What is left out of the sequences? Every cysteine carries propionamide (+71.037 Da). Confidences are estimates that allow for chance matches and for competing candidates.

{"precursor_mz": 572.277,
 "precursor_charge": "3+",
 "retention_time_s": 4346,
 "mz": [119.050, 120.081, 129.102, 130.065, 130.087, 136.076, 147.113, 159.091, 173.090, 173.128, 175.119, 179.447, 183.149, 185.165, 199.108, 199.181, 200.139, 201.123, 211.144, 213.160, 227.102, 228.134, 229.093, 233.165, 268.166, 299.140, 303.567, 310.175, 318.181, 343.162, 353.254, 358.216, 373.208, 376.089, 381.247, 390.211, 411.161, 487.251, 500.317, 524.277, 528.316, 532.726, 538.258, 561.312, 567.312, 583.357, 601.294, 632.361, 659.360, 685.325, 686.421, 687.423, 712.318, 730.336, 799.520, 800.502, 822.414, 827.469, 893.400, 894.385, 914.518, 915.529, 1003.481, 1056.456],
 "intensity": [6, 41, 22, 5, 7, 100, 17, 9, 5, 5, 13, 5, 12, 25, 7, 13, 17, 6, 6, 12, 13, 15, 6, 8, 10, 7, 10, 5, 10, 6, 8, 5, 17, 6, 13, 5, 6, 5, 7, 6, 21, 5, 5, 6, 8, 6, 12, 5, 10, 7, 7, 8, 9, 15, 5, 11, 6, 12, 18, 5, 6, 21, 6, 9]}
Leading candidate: PIGLFMYYENNPEK
How sure: 0.99
Modifications: none; Chemical formula: C80H115N17O23S; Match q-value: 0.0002; From protein: Acyl-coenzyme A synthetase ACSM1, mitochondrial (ACSM1, Q9BEA2); Neutral mass: 1713.809 Da
Annotated peaks: 147.113 [y1+]; 373.208 [y3+]; 487.251 [y4+]; 601.294 [y5+]; 730.336 [y6+]; 893.400 [y7+]; 1056.456 [y8+]; 211.144 [b2+]; 268.166 [b3+]; 381.247 [b4+]; 528.316 [b5+]; 659.360 [b6+]; 822.414 [b7+]; 129.102 [y1-H2O+]; 130.087 [y1-NH3+]; 712.318 [y6-H2O+]; 183.149 [a2+]; 353.254 [a4+]; 199.108 [internal PE-CO]; 227.102 [internal PE]; 229.093 [internal NN]; 318.181 [internal GLF]; 120.081 [immonium F]; 136.076 [immonium Y]

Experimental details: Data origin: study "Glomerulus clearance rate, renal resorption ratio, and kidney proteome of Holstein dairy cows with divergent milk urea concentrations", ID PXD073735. Species: Bos taurus. Experimental condition: strain: German Holstein; material: kidney cortex and medulla; medium: total mixed ration, 15% crude protein. Digestion enzyme: trypsin. Acquired on Q Exactive HF.